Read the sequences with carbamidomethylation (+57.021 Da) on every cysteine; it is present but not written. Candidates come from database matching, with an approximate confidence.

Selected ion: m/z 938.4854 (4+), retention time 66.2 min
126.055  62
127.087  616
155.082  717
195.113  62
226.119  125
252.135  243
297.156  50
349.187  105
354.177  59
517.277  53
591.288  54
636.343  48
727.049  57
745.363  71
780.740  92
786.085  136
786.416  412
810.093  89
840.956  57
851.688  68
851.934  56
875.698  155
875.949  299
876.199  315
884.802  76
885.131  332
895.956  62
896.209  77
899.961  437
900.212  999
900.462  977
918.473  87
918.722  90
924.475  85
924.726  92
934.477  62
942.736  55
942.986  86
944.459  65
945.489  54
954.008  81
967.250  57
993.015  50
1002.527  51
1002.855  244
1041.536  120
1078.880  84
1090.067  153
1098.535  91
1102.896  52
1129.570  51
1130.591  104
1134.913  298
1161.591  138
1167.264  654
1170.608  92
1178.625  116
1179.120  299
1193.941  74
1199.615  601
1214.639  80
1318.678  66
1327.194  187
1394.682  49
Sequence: GPPPPAGGNPQQPQAPPAGQPQ[Deamidated]GPPRPPQGGRPSRPPQ
Confidence: 80%
Neutral mass: 3749.912 Da
Fragment matches: y16²⁺ (840.956), y18²⁺ (954.008), y18³⁺ (636.343), y22²⁺ (1130.591), y23²⁺ (1179.120), y23³⁺ (786.416), y24²⁺ (1214.639), y24³⁺ (810.093), y26²⁺ (1327.194), y26³⁺ (885.131), y29³⁺ (1002.855), y32³⁺ (1078.880), y34³⁺ (1134.913), y35³⁺ (1167.264), y35⁴⁺ (875.698), y36³⁺ (1199.615), y36⁴⁺ (899.961), b2 (155.082), b3 (252.135), b4 (349.187), b6 (517.277), b9 (745.363), b12 (1098.535), b15 (1394.682), y2-H2O (226.119), y18-NH3²⁺ (945.489), y23-NH3²⁺ (1170.608), y26-NH3²⁺ (1318.678), a2 (127.087), internal-PP (195.113), internal-PQA (297.156), internal-PQQ (354.177), y35⁴⁺ 13C (875.949), y35⁴⁺ 13C2 (876.199), y36⁴⁺ 13C (900.212), y36⁴⁺ 13C2 (900.462)

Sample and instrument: Sample source (organism): Homo sapiens. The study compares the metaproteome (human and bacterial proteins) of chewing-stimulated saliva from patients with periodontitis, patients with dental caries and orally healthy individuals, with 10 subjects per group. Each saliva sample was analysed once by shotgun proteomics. Which fragmentation method? HCD.